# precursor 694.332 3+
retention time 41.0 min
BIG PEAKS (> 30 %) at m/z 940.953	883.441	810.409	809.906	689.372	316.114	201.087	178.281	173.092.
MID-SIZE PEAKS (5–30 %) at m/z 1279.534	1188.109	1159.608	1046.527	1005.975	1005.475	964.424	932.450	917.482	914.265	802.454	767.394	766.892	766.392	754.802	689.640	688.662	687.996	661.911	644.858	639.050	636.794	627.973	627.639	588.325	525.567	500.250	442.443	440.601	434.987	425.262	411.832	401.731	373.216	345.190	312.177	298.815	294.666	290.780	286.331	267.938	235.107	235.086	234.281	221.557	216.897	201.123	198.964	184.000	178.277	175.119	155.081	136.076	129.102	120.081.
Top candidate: AEDFSDEKIEDLTYLHR
Match confidence: confident
Modified residues: none
Theoretical neutral mass: 2079.9749 Da
Cleavages seen: 14 of 16
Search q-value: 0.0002
Protein match: UPF0435 protein YfkK (yfkK, O35019)
Taxon: Bacillus subtilis
Measured neutral mass: 2079.974 Da
Residues the ladder does not order: D6-K8
Ion assignments: [(120.08, "imm F"), (136.08, "imm Y"), (173.09, "a2"), (175.12, "y1"), (201.09, "b2"), (235.11, "internal-FS"), (294.67, "y4^2"), (312.18, "y2"), (316.11, "b3"), (345.19, "y5^2"), (401.73, "y6^2"), (425.26, "y3"), (588.33, "y4"), (627.64, "y15^3"), (627.97, "y15^3+i"), (688.66, "precursor-NH3^3"), (689.37, "y5"), (766.39, "y12^2"), (766.89, "y12^2+i"), (767.39, "y12^2+2i"), (802.45, "y6"), (809.91, "y13^2"), (810.41, "y13^2+i"), (883.44, "y14^2"), (917.48, "y7"), (940.95, "y15^2"), (1005.48, "y16^2"), (1005.98, "y16^2+i"), (1046.53, "y8"), (1159.61, "y9"), (1279.53, "b11")]

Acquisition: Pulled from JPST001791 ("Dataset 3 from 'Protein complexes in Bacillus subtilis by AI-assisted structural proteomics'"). Organism of origin: Bacillus subtilis subsp. subtilis str. 168. Sample details: strain: 168; material: cells, soluble proteome; treatment: in-cell crosslinking with DSSO; extract: crosslinked peptides enriched by cation exchange and size exclusion chromatography. Digestion of the proteins employed trypsin. Mass spectrometer: Orbitrap Fusion Lumos.